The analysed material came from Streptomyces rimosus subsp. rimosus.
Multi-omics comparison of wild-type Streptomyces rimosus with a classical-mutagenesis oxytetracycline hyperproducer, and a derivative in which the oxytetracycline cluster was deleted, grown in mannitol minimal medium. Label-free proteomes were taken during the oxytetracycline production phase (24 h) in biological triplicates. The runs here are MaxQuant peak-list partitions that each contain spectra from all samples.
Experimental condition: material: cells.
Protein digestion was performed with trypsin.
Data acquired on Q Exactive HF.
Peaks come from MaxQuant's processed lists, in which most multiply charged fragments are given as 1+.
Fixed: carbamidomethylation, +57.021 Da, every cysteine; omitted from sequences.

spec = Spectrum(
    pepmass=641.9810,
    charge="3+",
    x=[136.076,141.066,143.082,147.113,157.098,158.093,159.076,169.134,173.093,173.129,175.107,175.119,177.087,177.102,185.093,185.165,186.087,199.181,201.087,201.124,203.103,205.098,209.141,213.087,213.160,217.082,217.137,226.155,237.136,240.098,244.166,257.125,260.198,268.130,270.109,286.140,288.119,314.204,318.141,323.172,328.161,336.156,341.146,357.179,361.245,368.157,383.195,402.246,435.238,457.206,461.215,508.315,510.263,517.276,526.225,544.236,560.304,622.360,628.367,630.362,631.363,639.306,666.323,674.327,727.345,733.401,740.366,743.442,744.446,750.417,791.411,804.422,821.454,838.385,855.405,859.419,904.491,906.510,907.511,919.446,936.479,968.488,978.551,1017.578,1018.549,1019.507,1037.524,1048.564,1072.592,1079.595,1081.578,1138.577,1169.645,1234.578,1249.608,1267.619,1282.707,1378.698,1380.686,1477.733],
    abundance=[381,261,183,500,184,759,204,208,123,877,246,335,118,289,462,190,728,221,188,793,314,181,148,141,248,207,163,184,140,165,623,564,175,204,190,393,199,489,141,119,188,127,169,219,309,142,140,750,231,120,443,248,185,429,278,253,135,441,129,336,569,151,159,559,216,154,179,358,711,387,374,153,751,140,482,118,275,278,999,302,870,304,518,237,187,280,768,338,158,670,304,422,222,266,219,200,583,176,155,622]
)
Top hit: NAAAESIETTDAQNFTIK (prob. 99%)
Mods: none | Elemental formula: C81H130N22O32 | Theoretical neutral mass: 1922.9222 Da | Precursor error: -0.5 ppm | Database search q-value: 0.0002 | Precursor neutral mass: 1922.921 Da
Assigned peaks: y1 147.113, a2 158.093, b2 186.087, b3-NH3 240.098, b3 257.125, y2 260.198, internal-AES-H2O 270.109, internal-AES 288.119, b4 328.161, y3 361.245, b5 457.206, internal-AQNF 461.215, y4 508.315, y9-H2O 2+ 510.263, b6-H2O 526.225, b6 544.236, y5 622.360, b7-H2O 639.306, y6 750.417, y7-NH3 804.422, y7 821.454, y8-NH3 919.446, y8 936.479, y9-H2O 1019.507, y9 1037.524, y10 1138.577, y11-H2O 1249.608, y11 1267.619